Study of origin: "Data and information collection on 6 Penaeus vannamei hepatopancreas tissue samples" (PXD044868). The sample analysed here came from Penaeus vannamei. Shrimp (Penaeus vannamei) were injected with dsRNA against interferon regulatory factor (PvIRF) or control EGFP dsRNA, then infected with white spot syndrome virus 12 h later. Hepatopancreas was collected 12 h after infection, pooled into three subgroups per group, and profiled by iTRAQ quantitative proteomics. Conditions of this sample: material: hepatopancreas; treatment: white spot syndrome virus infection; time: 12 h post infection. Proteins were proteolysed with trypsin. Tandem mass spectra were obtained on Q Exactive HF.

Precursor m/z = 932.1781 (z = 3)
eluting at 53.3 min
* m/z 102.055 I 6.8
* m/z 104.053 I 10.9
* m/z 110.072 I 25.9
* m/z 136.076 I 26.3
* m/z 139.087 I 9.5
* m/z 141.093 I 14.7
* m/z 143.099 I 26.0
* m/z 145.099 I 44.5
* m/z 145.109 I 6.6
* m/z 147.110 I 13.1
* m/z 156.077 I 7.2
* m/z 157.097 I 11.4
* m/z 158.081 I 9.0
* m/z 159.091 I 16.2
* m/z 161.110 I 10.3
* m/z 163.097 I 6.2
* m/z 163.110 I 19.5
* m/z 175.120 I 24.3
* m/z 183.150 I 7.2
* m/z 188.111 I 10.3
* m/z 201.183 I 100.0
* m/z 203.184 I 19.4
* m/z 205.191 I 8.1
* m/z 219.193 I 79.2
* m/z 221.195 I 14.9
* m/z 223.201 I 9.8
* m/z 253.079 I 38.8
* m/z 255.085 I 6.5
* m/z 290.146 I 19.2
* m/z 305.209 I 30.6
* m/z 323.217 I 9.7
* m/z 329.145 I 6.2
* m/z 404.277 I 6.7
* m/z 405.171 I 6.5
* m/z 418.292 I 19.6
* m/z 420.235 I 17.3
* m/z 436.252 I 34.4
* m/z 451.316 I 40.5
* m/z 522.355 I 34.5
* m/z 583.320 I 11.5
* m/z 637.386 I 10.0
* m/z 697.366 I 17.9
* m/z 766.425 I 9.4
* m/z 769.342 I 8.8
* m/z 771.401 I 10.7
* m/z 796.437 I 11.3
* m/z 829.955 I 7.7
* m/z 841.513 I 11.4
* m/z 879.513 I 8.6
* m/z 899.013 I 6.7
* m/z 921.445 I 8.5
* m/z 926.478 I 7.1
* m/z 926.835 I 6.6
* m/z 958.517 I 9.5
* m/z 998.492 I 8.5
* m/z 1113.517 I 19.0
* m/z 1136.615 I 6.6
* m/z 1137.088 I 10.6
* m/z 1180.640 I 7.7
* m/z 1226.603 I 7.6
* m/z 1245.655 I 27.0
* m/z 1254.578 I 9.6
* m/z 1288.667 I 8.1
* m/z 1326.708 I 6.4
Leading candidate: [+304.2054]-MFNVSDDIK[+304.2054]QEIEDAK[+304.2054]
Assignment confidence: 0.99
Modifications: an iTRAQ 8-plex tag on the N-terminus, an iTRAQ 8-plex tag on K9 and an iTRAQ 8-plex tag on K16 | Molecular formula: C101[13C]21H200N29[15N]3O39S | Share of listed intensity explained: 27% | Protein's organism: Penaeus vannamei | Precursor neutral mass: 2793.512 Da | Cleavage: one end was not made by the enzyme | Residues whose order the peaks leave open: S5-D6, Q10-E11
Peak assignments: 102.06 immonium E; 104.05 immonium M; 436.25 b_1; 451.32 y_1; 522.36 y_2; 583.32 b_2; 637.39 y_3; 697.37 b_3; 766.43 y_4; 796.44 b_4; 829.96 b_9^2+; 841.51 y_9^2+; 879.51 y_5; 899.01 y_10^2+; 958.52 b_11^2+; 998.49 b_6; 1113.52 b_7; 1136.62 y_7; 1137.09 b_14^2+; 1226.60 b_8